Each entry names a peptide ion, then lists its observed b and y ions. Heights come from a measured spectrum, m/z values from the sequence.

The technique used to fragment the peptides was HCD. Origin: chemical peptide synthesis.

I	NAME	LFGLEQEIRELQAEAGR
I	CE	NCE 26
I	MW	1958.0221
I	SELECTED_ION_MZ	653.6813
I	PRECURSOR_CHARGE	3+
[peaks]
232.140: 5 (y_2)
252.132: 1 (y_5^2+)
261.160: 166 (b_2)
303.178: 22 (y_3)
316.162: 5 (y_6^2+)
318.181: 113 (b_3)
372.704: 1 (y_7^2+)
431.265: 19 (b_4)
432.220: 19 (y_4)
503.257: 50 (y_5)
515.275: 40 (y_9^2+)
543.801: 5 (b_9^2+)
560.308: 11 (b_5)
571.817: 53 (y_10^2+)
608.322: 34 (b_10^2+)
631.316: 61 (y_6)
636.339: 51 (y_11^2+)
664.864: 10 (b_11^2+)
688.366: 3 (b_6)
700.368: 147 (y_12^2+)
728.893: 10 (b_12^2+)
744.400: 7 (y_7)
764.412: 4 (b_13^2+)
764.889: 272 (y_13^2+)
817.409: 7 (b_7)
821.431: 77 (y_14^2+)
828.933: 4 (b_14^2+)
849.942: 999 (y_15^2+)
873.442: 5 (y_8)
923.476: 152 (y_16^2+)
930.493: 3 (b_8)
1086.594: 1 (b_9)
1215.637: 5 (b_10)
1328.721: 3 (b_11)

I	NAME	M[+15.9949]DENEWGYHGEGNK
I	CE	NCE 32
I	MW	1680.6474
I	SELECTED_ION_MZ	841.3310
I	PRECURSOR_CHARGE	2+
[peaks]
147.113: 158 (y_1)
261.156: 97 (y_2)
263.070: 587 (b_2)
318.177: 349 (y_3)
392.112: 465 (b_3)
447.220: 145 (y_4)
504.241: 784 (y_5)
506.155: 204 (b_4)
524.236: 51 (y_9^2+)
635.198: 343 (b_5)
641.300: 712 (y_6)
645.779: 60 (y_11^2+)
710.300: 129 (y_12^2+)
767.813: 64 (y_13^2+)
804.363: 206 (y_7)
821.277: 36 (b_6)
861.385: 999 (y_8)
878.299: 32 (b_7)
1041.362: 34 (b_8)
1047.464: 757 (y_9)
1176.507: 246 (y_10)
1178.421: 52 (b_9)
1235.442: 21 (b_10)
1290.550: 272 (y_11)
1364.485: 42 (b_11)
1419.592: 83 (y_12)
1534.619: 48 (y_13)

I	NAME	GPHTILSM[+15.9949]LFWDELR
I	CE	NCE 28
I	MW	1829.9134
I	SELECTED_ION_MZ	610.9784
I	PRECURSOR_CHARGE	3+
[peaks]
175.119: 63 (y_1)
288.203: 84 (y_2)
417.246: 61 (y_3)
427.215: 249 (b_8^2+)
433.214: 64 (y_6^2+)
483.758: 195 (b_9^2+)
506.272: 165 (b_5)
532.273: 369 (y_4)
619.356: 86 (b_6)
706.388: 79 (b_7)
718.352: 999 (y_5)
853.424: 264 (b_8)
865.420: 370 (y_6)
966.508: 273 (b_9)
978.504: 109 (y_7)
1113.576: 89 (b_10)

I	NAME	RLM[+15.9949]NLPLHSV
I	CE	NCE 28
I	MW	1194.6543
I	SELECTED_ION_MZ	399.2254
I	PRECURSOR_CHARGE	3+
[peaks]
118.086: 36 (y_1)
205.118: 25 (y_2)
209.118: 81 (b_3^2+)
266.139: 28 (b_4^2+)
270.192: 69 (b_2)
276.661: 42 (y_5^2+)
322.681: 12 (b_5^2+)
342.177: 287 (y_3)
417.228: 195 (b_3)
455.261: 55 (y_4)
496.279: 18 (b_8^2+)
531.271: 999 (b_4)
552.314: 488 (y_5)
644.355: 20 (b_5)

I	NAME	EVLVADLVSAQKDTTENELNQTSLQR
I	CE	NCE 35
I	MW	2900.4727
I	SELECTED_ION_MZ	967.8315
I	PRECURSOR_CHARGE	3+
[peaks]
175.119: 507 (y_1)
229.118: 999 (b_2)
303.178: 239 (y_2)
342.202: 629 (b_3)
416.262: 97 (y_3)
441.271: 186 (b_4)
503.294: 329 (y_4)
512.308: 73 (b_5)
604.341: 214 (y_5)
627.335: 108 (b_6)
732.400: 279 (y_6)
740.419: 84 (b_7)
846.443: 558 (y_7)
888.940: 139 (y_15^2+)
959.527: 445 (y_8)
1032.004: 202 (y_18^2+)
1081.538: 106 (y_19^2+)
1088.569: 207 (y_9)
1195.593: 113 (y_21^2+)
1202.612: 283 (y_10)
1231.112: 358 (y_22^2+)
1280.646: 112 (y_23^2+)
1331.655: 211 (y_11)
1432.703: 144 (y_12)
1648.777: 199 (y_14)

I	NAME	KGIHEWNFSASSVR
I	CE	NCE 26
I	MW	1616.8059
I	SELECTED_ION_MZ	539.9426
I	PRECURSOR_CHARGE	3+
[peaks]
175.119: 170 (y_1)
361.219: 49 (y_3)
376.198: 55 (b_6^2+)
433.219: 323 (b_7^2+)
436.267: 57 (b_4)
448.251: 380 (y_4)
506.754: 393 (b_8^2+)
519.289: 611 (y_5)
550.270: 258 (b_9^2+)
565.309: 115 (b_5)
606.321: 999 (y_6)
751.389: 37 (b_6)
753.389: 306 (y_7)
865.432: 249 (b_7)
867.432: 153 (y_8)
1012.500: 40 (b_8)

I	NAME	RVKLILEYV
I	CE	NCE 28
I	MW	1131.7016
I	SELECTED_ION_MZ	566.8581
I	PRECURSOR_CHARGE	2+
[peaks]
118.086: 89 (y_1)
281.150: 727 (y_2)
410.192: 65 (y_3)
426.787: 339 (b_7^2+)
497.356: 105 (b_4)
508.319: 438 (b_8^2+)
610.440: 311 (b_5)
723.524: 408 (b_6)
852.567: 999 (b_7)
1015.630: 58 (b_8)

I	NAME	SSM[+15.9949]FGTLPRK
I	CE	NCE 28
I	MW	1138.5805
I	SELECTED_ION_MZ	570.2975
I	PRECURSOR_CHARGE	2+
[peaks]
147.113: 65 (y_1)
175.071: 78 (b_2)
303.214: 20 (y_2)
322.107: 272 (b_3)
400.267: 440 (y_3)
409.748: 73 (y_7^2+)
469.175: 48 (b_4)
483.266: 553 (y_8^2+)
497.245: 14 (b_9^2+)
513.351: 196 (y_4)
526.197: 22 (b_5)
526.781: 199 (y_9^2+)
614.398: 254 (y_5)
627.244: 22 (b_6)
671.420: 999 (y_6)
740.328: 12 (b_7)
818.488: 952 (y_7)
965.524: 102 (y_8)
993.482: 25 (b_9)